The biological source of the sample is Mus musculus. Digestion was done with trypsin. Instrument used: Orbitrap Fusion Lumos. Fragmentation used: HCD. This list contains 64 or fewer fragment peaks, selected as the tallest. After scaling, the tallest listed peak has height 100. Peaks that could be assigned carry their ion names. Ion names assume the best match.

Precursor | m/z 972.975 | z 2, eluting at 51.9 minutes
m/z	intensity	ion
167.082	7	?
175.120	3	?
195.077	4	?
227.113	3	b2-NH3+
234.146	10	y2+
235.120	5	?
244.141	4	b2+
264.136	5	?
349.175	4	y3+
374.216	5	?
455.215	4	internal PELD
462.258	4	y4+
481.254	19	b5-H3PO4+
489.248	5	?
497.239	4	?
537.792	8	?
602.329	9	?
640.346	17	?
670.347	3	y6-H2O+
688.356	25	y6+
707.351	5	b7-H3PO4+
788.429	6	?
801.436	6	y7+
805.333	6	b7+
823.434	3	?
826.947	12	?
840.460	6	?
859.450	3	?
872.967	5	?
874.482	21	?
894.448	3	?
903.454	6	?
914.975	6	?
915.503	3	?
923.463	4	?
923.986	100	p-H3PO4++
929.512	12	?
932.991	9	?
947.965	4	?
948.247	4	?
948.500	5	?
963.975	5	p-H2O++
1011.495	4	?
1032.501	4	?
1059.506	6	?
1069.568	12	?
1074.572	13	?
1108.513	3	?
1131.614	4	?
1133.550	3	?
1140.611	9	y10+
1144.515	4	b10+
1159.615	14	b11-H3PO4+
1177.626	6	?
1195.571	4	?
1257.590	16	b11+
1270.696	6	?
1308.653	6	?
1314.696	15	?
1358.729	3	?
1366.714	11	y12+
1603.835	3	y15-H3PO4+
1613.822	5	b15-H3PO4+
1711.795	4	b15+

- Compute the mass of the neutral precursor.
  Taking the proton mass 1.00728 off the m/z and then multiplying by 2 gives 1943.935 Da.

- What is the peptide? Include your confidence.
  {"SRPAS[Phospho]PEPELLPELDSK": 0.98}